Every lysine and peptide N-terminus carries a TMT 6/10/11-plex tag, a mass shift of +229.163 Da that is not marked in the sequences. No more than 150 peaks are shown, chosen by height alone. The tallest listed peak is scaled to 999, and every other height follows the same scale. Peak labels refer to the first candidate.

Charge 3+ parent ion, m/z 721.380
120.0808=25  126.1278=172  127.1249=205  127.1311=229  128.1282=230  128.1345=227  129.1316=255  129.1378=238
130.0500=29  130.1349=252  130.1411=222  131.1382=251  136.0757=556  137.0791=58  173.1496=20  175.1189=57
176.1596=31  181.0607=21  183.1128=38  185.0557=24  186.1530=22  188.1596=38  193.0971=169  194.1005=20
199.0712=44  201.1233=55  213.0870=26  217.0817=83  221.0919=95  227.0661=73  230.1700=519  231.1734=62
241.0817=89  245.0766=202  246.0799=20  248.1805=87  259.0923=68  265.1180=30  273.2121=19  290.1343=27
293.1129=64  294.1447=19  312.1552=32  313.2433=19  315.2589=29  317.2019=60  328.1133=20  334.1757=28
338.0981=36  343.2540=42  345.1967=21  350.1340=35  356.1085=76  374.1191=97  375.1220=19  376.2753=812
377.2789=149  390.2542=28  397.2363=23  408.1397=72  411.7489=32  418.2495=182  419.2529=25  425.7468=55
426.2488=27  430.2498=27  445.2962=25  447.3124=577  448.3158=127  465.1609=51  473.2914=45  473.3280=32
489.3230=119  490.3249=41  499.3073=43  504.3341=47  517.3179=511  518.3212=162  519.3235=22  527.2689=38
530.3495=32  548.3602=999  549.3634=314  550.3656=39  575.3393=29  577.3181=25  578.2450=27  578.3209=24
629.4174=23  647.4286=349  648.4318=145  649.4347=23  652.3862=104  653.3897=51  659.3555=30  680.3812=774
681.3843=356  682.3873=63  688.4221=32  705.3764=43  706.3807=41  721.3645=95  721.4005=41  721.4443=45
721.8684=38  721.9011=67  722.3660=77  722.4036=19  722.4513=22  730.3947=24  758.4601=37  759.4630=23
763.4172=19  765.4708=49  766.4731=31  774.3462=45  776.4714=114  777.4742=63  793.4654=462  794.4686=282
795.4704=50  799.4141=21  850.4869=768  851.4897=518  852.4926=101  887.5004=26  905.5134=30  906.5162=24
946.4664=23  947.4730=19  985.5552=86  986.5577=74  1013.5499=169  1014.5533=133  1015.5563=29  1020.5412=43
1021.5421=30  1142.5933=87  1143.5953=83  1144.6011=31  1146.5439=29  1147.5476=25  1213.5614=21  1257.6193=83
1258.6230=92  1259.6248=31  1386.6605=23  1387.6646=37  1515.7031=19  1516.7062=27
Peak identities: 548.3602 (y3), 376.2753 (y1), 680.3812 (b4), 850.4869 (b6), 447.3124 (y2), 136.0757 (imm Y), 230.1700 (intact tag), 851.4897 (b6 iso1), 517.3179 (b3), 793.4654 (b5), 681.3843 (b4 iso1), 647.4286 (y4), 549.3634 (y3 iso1), 794.4686 (b5 iso1), 129.1316 (reporter ion), 130.1349 (reporter ion), 131.1382 (reporter ion), 129.1378 (reporter ion), 128.1282 (reporter ion), 127.1311 (reporter ion), 128.1345 (reporter ion), 130.1411 (reporter ion), 127.1249 (reporter ion), 245.0766 (internal-ED), 418.2495 (b2), 126.1278 (reporter ion), 1013.5499 (b7), 193.0971 (internal-GY-CO), 518.3212 (b3 iso1), 377.2789 (y1 iso1), 648.4318 (y4 iso1), 1014.5533 (b7 iso1), 448.3158 (y2 iso1), 489.3230 (a3), 776.4714 (y5), 652.3862 (a4), 852.4926 (b6 iso2), 374.1191 (internal-EDE), 221.0919 (internal-GY), 1258.6230 (b9 iso1), 241.0817 (internal-EE-H2O), 1142.5933 (b8), 985.5552 (a7), 1257.6193 (b9), 217.0817 (internal-ED-CO), 1143.5953 (b8 iso1), 356.1085 (internal-EDE-H2O), 986.5577 (a7 iso1), 227.0661 (internal-ED-H2O), 408.1397 (internal-YED), 259.0923 (internal-EE), 293.1129 (internal-YE), 682.3873 (b4 iso2), 777.4742 (y5 iso1), 231.1734 (intact tag iso1), 317.2019 (b1), 137.0791 (imm Y iso1), 201.1233 (internal-TV), 465.1609 (internal-GYED), 653.3897 (a4 iso1), 795.4704 (b5 iso2), 765.4708 (a5), 1020.5412 (y7), 499.3073 (b3-H2O), 490.3249 (a3 iso1), 550.3656 (y3 iso2), 183.1128 (internal-TV-H2O), 758.4601 (y5-H2O), 1387.6646 (b10 iso1), 350.1340 (internal-GYE), 530.3495 (y3-H2O), 1144.6011 (b8 iso2), 766.4731 (a5 iso1), 1259.6248 (b9 iso2), 265.1180 (internal-YE-CO), 905.5134 (y6), 1021.5421 (y7 iso1), 1015.5563 (b7 iso2), 334.1757 (internal-YLG), 390.2542 (a2), 1516.7062 (b11 iso1), 887.5004 (y6-H2O), 419.2529 (b2 iso1), 906.5162 (y6 iso1), 649.4347 (y4 iso2), 759.4630 (y5-H2O iso1), 629.4174 (y4-H2O), 1386.6605 (b10), 519.3235 (b3 iso2), 246.0799 (internal-ED iso1), 194.1005 (internal-GY-CO iso1), 1515.7031 (b11), 375.1220 (internal-EDE iso1)
ID: STVYLGYEDEEVTAK - 0.99
Calculated mass: 2161.1196 Da; Explained intensity: 88%; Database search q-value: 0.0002; Order not shown by the fragments: none

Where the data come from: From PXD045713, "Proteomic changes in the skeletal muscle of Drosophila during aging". organism=Drosophila melanogaster. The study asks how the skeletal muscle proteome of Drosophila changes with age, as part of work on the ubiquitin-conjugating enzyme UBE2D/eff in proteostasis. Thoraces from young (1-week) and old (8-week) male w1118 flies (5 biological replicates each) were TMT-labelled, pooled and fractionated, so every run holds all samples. The sample: run type: fraction series; strain: w1118; material: thorax (skeletal muscle), male; mixed conditions: age 1 week and 8 weeks; fraction: 8. Digestion of the proteins employed trypsin. MS instrument: Orbitrap Fusion | fragmentation: HCD.